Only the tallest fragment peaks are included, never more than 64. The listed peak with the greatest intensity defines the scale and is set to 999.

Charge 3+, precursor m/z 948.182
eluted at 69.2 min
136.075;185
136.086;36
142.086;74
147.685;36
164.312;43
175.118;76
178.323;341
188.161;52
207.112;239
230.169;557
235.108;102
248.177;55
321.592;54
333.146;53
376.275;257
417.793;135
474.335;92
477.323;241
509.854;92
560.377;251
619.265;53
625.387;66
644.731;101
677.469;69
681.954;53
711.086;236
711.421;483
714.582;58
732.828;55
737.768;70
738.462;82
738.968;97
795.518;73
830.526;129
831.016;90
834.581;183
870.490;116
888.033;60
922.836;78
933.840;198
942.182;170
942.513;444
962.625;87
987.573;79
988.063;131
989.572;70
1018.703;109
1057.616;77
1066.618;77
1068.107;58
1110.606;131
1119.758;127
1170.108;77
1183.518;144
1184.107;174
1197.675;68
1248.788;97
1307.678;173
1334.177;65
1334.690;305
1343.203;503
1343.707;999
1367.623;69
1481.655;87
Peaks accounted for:
m/z 230.169: whole tag
m/z 942.513: p-NH3+++
m/z 376.275: y1
m/z 560.377: y6++
m/z 477.323: y2
m/z 207.112: a2
m/z 136.075: imm Y
m/z 834.581: y3
m/z 942.182: p-H2O+++
m/z 417.793: y3++
m/z 830.526: y11++
m/z 1119.758: y6
m/z 1018.703: y5
m/z 235.108: b2
m/z 738.968: y9++ iso1
m/z 1248.788: y7
m/z 509.854: y5++
m/z 474.335: y4++
m/z 1481.655: b13
m/z 738.462: y9++
m/z 1057.616: y15-NH3++
m/z 1367.623: b12
m/z 888.033: y12++
m/z 732.828: b13-NH3++
m/z 619.265: b11-NH3++
Suggested sequence: AYTNFDAERDALNIETAIK(+229.16)TK(+229.16) (prob. 99%)
Calculated monoisotopic mass: 2841.5278 Da | Explained intensity: 41% | Cleavages seen: 12 of 20

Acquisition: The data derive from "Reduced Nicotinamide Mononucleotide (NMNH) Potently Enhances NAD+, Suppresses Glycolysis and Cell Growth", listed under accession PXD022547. Derived from Homo sapiens. Experimental condition: material: cultured cells. Digestion: trypsin. The instrument in this experiment was Orbitrap Fusion Lumos; ions were fragmented by HCD.